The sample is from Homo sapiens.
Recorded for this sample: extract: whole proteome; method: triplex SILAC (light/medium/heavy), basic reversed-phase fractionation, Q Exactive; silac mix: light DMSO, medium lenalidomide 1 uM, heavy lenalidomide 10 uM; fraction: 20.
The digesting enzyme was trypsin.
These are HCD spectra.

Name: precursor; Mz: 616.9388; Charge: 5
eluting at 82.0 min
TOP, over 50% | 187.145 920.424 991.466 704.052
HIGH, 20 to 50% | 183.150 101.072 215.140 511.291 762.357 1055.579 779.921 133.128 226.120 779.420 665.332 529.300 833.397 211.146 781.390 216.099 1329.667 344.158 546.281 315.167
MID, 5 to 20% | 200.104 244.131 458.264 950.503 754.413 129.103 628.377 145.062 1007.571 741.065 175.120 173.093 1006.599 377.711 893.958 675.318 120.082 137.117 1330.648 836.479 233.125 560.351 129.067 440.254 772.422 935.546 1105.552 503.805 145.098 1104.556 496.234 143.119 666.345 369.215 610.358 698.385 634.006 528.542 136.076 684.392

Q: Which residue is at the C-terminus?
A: Arginine, symbol R.

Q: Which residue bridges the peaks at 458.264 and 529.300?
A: Peak-to-peak difference 71.036; matches alanine (A), residue mass 71.037.

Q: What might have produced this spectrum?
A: TLTAAAVSGAQPILSKLEPQIASASEYAHR
Reliability: 0.99

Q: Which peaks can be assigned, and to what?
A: {"y1": 175.12, "y4": 546.28, "y5": 675.32, "y6": 762.36, "y7": 833.40, "y8": 920.42, "y9": 991.47, "y9(2+)": 496.23, "y10": 1104.56, "y12": 1329.67, "y12(2+)": 665.33, "y16(2+)": 893.96, "y17(2+)": 950.50, "y17(3+)": 634.01, "y19(2+)": 1055.58, "y19(3+)": 704.05, "b2": 215.14, "b5": 458.26, "b6": 529.30, "b7": 628.38, "b9": 772.42, "b4-H2O": 369.22, "b5-H2O": 440.25, "b6-H2O": 511.29, "b7-H2O": 610.36, "b9-H2O": 754.41, "a2": 187.15, "int GA": 129.07, "int SG": 145.06, "int TA-CO": 145.10, "int TA": 173.09, "int PI-CO": 183.15, "int AQ": 200.10, "int PI": 211.15, "int SGA": 216.10, "int QP": 226.12, "int TAA": 244.13, "int TAAA": 315.17, "int SGAQ": 344.16, "imm Q": 101.07, "imm Y": 136.08, "y10 iso1": 1105.55}